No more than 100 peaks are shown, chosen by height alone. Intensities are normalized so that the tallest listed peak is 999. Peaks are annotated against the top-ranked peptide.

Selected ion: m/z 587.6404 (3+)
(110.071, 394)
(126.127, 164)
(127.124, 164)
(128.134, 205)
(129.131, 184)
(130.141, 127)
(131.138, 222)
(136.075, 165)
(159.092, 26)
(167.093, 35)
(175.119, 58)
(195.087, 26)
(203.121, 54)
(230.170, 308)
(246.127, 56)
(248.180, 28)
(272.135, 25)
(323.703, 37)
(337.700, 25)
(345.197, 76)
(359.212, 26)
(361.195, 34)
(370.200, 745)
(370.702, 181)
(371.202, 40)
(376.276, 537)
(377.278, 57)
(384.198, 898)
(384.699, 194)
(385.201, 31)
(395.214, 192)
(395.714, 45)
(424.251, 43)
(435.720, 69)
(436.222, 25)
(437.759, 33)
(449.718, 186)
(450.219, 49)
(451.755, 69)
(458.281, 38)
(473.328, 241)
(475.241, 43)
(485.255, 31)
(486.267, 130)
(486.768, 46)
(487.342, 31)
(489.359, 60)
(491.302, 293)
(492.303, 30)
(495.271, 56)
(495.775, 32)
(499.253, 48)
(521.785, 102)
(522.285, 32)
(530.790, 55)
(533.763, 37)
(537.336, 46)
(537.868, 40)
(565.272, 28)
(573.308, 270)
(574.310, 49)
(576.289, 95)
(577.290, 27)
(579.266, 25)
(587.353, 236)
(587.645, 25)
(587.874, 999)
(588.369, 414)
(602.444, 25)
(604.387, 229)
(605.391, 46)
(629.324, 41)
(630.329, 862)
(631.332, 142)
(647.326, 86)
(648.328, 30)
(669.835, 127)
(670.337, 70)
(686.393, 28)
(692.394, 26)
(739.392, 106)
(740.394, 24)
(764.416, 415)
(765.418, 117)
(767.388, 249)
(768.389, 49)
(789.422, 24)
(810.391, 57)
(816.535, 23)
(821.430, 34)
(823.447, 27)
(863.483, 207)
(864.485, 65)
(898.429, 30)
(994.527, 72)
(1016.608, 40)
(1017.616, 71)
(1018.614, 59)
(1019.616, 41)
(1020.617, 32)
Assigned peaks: 376.276 y1 +K(tmt), 491.302 y2 +D, 604.387 y3 +L, 764.416 y4 +C(cam), 863.483 y5 +V, 994.527 y6 +M, 345.197 b1 +(tmt)-D, 458.281 b2 +I, 573.308 b3 +D, 630.329 b4 +G, 767.388 b5 +H, 384.198 b5++, 898.429 b6 +M, 449.718 b6++, 499.253 b7++ +V, 579.266 b8++ +C(cam), 739.392 a5, 587.645 parent+++, 167.093 int(GH-CO), 195.087 int(GH), 110.071 immonium H, 230.170 intact tag, 126.127 tag reporter, 127.124 tag reporter, 128.134 tag reporter, 129.131 tag reporter, 130.141 tag reporter, 131.138 tag reporter, 377.278 y1 M+1, 384.699 b5++ M+1, 385.201 b5++ M+2, 450.219 b6++ M+1, 492.303 y2 M+1, 574.310 b3 M+1, 605.391 y3 M+1, 631.332 b4 M+1, 740.394 a5 M+1, 765.418 y4 M+1, 768.389 b5 M+1, 864.485 y5 M+1
Assignment: (tmt)-DIDGHMVC(cam)LDK(tmt), 0.99
Modified residues: a TMT 6/10/11-plex tag on the N-terminus, carbamidomethylation on C8 and a TMT 6/10/11-plex tag on K11; Calculated monoisotopic mass: 1759.9003 Da; Error: -0.5 ppm; Bonds covered: 10 of 10; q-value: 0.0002; Species: Mus musculus

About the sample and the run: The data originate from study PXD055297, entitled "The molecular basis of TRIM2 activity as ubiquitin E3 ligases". The study covers Homo sapiens and Mus musculus. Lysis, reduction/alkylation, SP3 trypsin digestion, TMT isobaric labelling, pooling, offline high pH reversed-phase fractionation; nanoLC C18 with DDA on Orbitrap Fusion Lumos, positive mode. Sample details: method: TMT isobaric labelling, high pH reversed-phase fractionation, nanoLC-MS/MS DDA; fraction: fraction 10. Cleaved with trypsin. Fragmentation was done with HCD.